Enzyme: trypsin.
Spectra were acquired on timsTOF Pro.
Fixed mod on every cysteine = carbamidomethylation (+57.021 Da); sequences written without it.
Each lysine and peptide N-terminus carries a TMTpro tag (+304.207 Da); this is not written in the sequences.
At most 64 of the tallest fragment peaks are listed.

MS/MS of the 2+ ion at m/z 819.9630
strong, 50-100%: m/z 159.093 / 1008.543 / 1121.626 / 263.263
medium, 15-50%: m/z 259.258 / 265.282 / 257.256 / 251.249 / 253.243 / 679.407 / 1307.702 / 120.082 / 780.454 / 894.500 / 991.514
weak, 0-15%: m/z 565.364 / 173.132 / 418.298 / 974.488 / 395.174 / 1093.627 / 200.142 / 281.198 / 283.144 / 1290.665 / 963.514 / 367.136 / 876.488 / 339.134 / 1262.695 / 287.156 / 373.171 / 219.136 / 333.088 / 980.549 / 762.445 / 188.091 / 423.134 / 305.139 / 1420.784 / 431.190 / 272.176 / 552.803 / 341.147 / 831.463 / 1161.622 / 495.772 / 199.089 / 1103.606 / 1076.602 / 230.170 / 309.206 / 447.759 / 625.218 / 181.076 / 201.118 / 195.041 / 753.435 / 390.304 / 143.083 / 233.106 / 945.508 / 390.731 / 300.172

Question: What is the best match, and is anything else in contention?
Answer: IFNTNNLWISL 99%

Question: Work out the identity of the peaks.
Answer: 120.082 [imm F], 159.093 [imm W], 219.136 [y2], 272.176 [int(LW-28)], 300.172 [int(LW)], 390.304 [a1], 418.298 [b1], 565.364 [b2], 679.407 [b3], 762.445 [b4-18], 780.454 [b4], 876.488 [b5-18], 894.500 [b5], 980.549 [a6], 991.514 [b6-17], 1008.543 [b6], 1093.627 [a7], 1103.606 [b7-18], 1121.626 [b7], 1290.665 [b8-17], 1307.702 [b8], 1420.784 [b9]